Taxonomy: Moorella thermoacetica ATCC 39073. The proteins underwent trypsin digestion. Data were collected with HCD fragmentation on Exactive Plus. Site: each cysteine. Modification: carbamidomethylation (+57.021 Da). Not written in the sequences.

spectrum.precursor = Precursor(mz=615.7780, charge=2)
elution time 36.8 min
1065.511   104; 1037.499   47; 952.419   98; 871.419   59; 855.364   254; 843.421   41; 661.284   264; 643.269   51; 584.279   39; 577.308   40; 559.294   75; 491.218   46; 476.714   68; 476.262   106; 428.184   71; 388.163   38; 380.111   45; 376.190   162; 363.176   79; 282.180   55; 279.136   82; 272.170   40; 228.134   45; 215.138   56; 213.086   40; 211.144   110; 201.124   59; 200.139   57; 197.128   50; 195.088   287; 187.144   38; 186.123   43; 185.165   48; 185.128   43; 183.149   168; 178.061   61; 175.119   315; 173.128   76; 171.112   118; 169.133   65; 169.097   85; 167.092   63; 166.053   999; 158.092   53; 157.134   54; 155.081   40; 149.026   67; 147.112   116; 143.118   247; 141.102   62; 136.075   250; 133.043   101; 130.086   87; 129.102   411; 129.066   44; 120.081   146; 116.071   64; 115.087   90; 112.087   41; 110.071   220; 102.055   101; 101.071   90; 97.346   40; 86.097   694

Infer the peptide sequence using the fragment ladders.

Precursor at m/z 615.7780 and 2+, hence neutral mass 1229.541 Da.

y ladder as read from the C-terminus, with water plus a proton (19.018) as the base:
y1 166.053: +147.035 = M(+15.99)
y2 279.136: +113.083 = L/I
y3 376.190: +97.054 = P
y4 491.218: +115.028 = D
The last y ion falls 739.33 short of MH+, which corresponds to a stretch of undetermined residues

b ladder, read from the N-terminal end, beginning with a proton (1.007):
b2 195.088: +194.081 = a gap (could be G + H, in either order)
b4 363.176: +168.088 = a gap (could be A + P, in either order)
b5 476.262: +113.086 = L/I
b6 577.308: +101.046 = T
b8 855.364: +278.056 = a gap (could be M + M(+15.99), in either order)
b9 952.419: +97.055 = P
b10 1065.511: +113.092 = L/I
Beyond the last b ion, up to the whole peptide (MH+, less water): 147.03 = M(+15.99)

From b 577.308, y 491.218 and the neutral mass: 163.03 = M(+31.99)

Combined: <194.081><168.088>LTM(+31.99)DPLM(+15.99). These steps give only the mass of each gap. Leu and Ile weigh the same, so both are written L.

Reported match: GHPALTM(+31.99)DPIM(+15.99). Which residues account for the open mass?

- GH: calculated 194.080, observed 194.081
- PA: calculated 168.090, observed 168.088
Total: 1229.542 Da calculated, 1229.541 Da from the precursor.

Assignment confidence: probable
Interpreted peaks:
imm(L/I) 86.097
y1-CH4SO 102.055
imm(H) 110.071
int PA-CO 141.102
int AL-CO 157.134
y1 166.053
a2 167.092
int PA 169.097
int PI-CO 183.149
int AL 185.128
b2 195.088
int PI 211.144
int DP 213.086
y2-CH4SO 215.138
y2 279.136
int PAL 282.180
b4 363.176
y3 376.190
int TM(+31.99)D 380.111
b8^2+ 428.184
b5 476.262
b9^2+ 476.714
y4 491.218
b6-H2O 559.294
b6 577.308
int PALTM(+31.99)D 661.284
b8 855.364
b9 952.419
b10 1065.511